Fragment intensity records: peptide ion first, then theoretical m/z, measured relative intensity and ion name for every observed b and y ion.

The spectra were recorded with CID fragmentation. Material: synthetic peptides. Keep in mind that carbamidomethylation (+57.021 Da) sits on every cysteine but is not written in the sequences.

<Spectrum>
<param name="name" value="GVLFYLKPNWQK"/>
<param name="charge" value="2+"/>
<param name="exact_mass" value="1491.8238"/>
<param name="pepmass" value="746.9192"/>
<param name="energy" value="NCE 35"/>
<mass>270.181 275.171 400.724 411.250 417.250 457.266 461.251 538.798 575.294 580.313 609.837 612.332 668.874 672.346 673.866 693.397 718.408 800.441 821.492 913.525 918.545 1032.588 1076.589 1218.667 1223.657 1336.741 1346.726</mass>
<height>12 5 2 2 9 3 7 11 9 26 2 61 54 100 4 32 14 70 3 54 2 5 48 17 24 3 13</height>
<annotation>"b3" "y2" "y6++" "b7++" "b4" "y7++" "y3" "y8++" "y4" "b5" "b10++" "y9++" "y10++" "y5" "b11++" "b6" "y11++" "y6" "b7" "y7" "b8" "b9" "y8" "b10" "y9" "y10" "b11"</annotation>
</Spectrum>

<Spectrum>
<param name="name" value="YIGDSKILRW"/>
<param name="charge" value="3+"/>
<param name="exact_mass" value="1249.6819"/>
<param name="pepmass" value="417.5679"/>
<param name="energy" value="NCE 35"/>
<mass>277.155 401.750 449.203 474.282 487.775 544.317 587.366</mass>
<height>10 27 7 2 100 8 2</height>
<annotation>"b2" "y6++" "b4" "y3" "y8++" "y9++" "y4"</annotation>
</Spectrum>

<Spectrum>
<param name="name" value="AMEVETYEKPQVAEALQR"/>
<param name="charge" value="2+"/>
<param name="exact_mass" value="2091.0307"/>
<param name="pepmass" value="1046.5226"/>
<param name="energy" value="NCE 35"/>
<mass>487.299 560.238 570.330 616.341 661.286 687.378 766.907 786.447 824.349 831.428 880.963 914.505 945.484 953.392 1011.004 1011.558 1081.487 1139.653 1268.696 1306.598 1405.667 1431.759 1476.704 1532.807 1605.746 1661.849 1789.868 1917.926</mass>
<height>5 2 1 3 1 8 7 3 4 3 9 2 5 5 2 100 2 30 19 1 3 14 2 10 4 5 1 3</height>
<annotation>"y4" "b5" "y10++" "y5" "b6" "y6" "y13++" "y7" "b7" "y14++" "y15++" "y8" "y16++" "b8" "y17++" "y9" "b9" "y10" "y11" "b11" "b12" "y12" "b13" "y13" "b14" "y14" "b16" "b17"</annotation>
</Spectrum>

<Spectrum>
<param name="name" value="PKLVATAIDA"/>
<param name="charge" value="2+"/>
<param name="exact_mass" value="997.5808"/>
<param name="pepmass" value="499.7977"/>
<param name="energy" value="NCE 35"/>
<mass>205.082 226.155 318.166 339.239 341.218 389.203 397.760 438.307 455.274 490.251 509.345 561.288 610.392 660.356 681.429 773.440 794.513 901.535 909.540</mass>
<height>23 6 6 4 4 23 9 25 100 34 9 13 28 3 21 3 56 1 3</height>
<annotation>"y2" "b2" "y3" "b3" "b7++" "y4" "b8++" "b4" "b9++" "y5" "b5" "y6" "b6" "y7" "b7" "y8" "b8" "y9" "b9"</annotation>
</Spectrum>

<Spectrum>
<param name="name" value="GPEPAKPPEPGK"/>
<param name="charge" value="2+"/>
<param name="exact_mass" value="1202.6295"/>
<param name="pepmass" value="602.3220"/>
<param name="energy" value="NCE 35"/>
<mass>204.134 284.124 301.187 412.237 452.214 460.764 525.285 527.282 529.269 573.811 580.309 624.335 677.362 752.430 774.414 823.467 903.457 920.520 1049.563 1057.531</mass>
<height>4 19 62 2 12 57 4 2 2 4 19 63 1 9 2 6 97 100 6 3</height>
<annotation>"y2" "b3" "y3" "y8++" "b5" "y9++" "y10++" "y5" "b11++" "y11++" "b6" "y6" "b7" "y7" "b8" "y8" "b9" "y9" "y10" "b11"</annotation>
</Spectrum>

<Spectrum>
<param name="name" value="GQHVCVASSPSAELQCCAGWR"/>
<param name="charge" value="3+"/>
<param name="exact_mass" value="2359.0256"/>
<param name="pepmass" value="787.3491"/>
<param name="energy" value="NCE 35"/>
<mass>245.132 323.146 325.147 341.160 361.198 376.679 405.163 418.220 420.195 422.215 463.711 469.192 489.257 512.237 525.734 555.753 582.245 590.255 591.272 625.774 649.287 655.793 669.290 681.314 712.335 717.816 752.351 761.332 776.365 804.848 809.318 839.383 840.367 856.380 889.901 926.415 936.395 937.377 969.916 971.914 1000.425 1019.451 1023.468 1050.461 1087.980 1093.464 1110.500 1152.009 1179.503 1181.537 1250.541 1310.579 1337.573 1423.663 1434.625 1551.722</mass>
<height>2 2 3 4 17 3 5 37 5 3 2 12 20 4 12 2 12 17 12 13 40 35 2 15 74 47 27 13 100 5 69 16 23 30 6 24 8 92 7 59 32 5 5 26 5 75 6 2 12 8 3 6 2 5 2 2</height>
<annotation>"y4++" "b3" "y5++" "b6++" "y2" "b7++" "y6++" "y3" "b8++" "b4" "b9++" "y7++" "y4" "b10++" "y8++" "b11++" "b5" "y9++" "b12++" "y10++" "y5" "b13++" "y11++" "b6" "b14++" "y12++" "b7" "y13++" "b15++" "y14++" "y6" "b8" "y15++" "b16++" "y16++" "b9" "b17++" "y7" "y17++" "b18++" "b19++" "y18++" "b10" "y8" "y19++" "b20++" "b11" "y20++" "y9" "b12" "y10" "b13" "y11" "b14" "y12" "b15"</annotation>
</Spectrum>

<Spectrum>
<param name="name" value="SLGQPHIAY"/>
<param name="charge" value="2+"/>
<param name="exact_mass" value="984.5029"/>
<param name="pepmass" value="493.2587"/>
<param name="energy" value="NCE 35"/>
<mass>182.081 201.123 253.118 258.145 386.203 393.201 402.722 449.743 483.256 503.261 600.314 620.315 728.373 733.399 785.394 804.436</mass>
<height>11 40 4 5 31 12 10 4 1 1 80 3 6 6 100 21</height>
<annotation>"y1" "b2" "y2" "b3" "b4" "y7++" "b8++" "y8++" "b5" "y4" "y5" "b6" "y6" "b7" "y7" "b8"</annotation>
</Spectrum>

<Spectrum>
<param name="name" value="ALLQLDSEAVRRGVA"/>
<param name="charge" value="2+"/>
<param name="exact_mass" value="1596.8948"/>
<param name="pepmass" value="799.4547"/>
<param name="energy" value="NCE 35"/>
<mass>298.213 364.730 402.246 426.271 429.251 472.767 530.281 539.355 558.347 586.823 598.835 650.852 654.382 657.415 676.886 705.397 707.394 728.453 741.414 754.931 763.936 857.495 870.457 941.494 944.527 1040.562 1059.554 1172.638 1196.663</mass>
<height>4 7 6 4 1 100 4 9 3 2 2 4 11 5 14 13 11 23 8 34 60 1 3 3 47 2 4 2 4</height>
<annotation>"b3" "y7++" "y4" "b4" "y8++" "y9++" "y10++" "b5" "y5" "y11++" "b11++" "y12++" "b6" "y6" "b12++" "b13++" "y13++" "y7" "b7" "b14++" "y14++" "y8" "b8" "b9" "y9" "b10" "y10" "y11" "b11"</annotation>
</Spectrum>

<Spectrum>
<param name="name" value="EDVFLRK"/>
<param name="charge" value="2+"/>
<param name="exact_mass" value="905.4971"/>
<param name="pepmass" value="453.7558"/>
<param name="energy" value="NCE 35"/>
<mass>147.113 245.077 282.187 303.214 331.721 344.145 380.703 389.235 416.298 491.214 563.366 604.298 662.435 760.399 777.462</mass>
<height>11 20 12 20 100 6 3 38 38 2 69 5 28 21 4</height>
<annotation>"y1" "b2" "y4++" "y2" "y5++" "b3" "b6++" "y6++" "y3" "b4" "y4" "b5" "y5" "b6" "y6"</annotation>
</Spectrum>

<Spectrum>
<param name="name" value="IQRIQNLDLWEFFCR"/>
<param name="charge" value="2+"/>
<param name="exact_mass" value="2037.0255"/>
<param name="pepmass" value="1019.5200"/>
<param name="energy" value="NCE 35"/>
<mass>398.251 482.218 511.335 629.286 639.394 640.859 705.380 753.437 758.329 852.449 866.521 898.949 944.408 962.978 981.548 1057.492 1094.632 1172.519 1280.711 1285.603 1399.646 1409.754 1527.705 1556.822 1640.789 1703.890 1863.921</mass>
<height>3 2 1 20 2 1 2 4 5 2 5 6 10 2 100 95 7 12 9 6 8 25 5 5 9 4 3</height>
<annotation>"b3" "y3" "b4" "y4" "b5" "b10++" "b11++" "b6" "y5" "b13++" "b7" "y13++" "y6" "y14++" "b8" "y7" "b9" "y8" "b10" "y9" "y10" "b11" "y11" "b12" "y12" "b13" "b14"</annotation>
</Spectrum>

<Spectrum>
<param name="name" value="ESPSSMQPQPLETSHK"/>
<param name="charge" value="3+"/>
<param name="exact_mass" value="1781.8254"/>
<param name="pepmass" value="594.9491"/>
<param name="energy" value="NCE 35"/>
<mass>236.629 406.219 470.248 472.251 518.775 582.804 601.294 648.324 691.840 735.356 783.883 811.431</mass>
<height>1 7 4 1 57 100 4 32 14 8 30 4</height>
<annotation>"y4++" "y7++" "y8++" "y4" "y9++" "y10++" "y5" "y11++" "y12++" "y13++" "y14++" "y7"</annotation>
</Spectrum>

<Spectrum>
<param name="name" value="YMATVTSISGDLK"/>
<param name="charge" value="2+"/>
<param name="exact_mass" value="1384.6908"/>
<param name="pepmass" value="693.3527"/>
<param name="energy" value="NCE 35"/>
<mass>260.197 295.111 366.148 375.224 432.245 467.196 519.277 546.301 566.264 611.821 632.361 667.312 719.393 754.344 820.441 867.428 919.509 954.460 1020.557 1091.594 1126.509 1222.635 1239.593</mass>
<height>6 16 9 2 12 8 23 3 17 1 13 6 27 2 100 3 31 3 28 64 6 2 2</height>
<annotation>"y2" "b2" "b3" "y3" "y4" "b4" "y5" "y11++" "b5" "y12++" "y6" "b6" "y7" "b7" "y8" "b8" "y9" "b9" "y10" "y11" "b11" "y12" "b12"</annotation>
</Spectrum>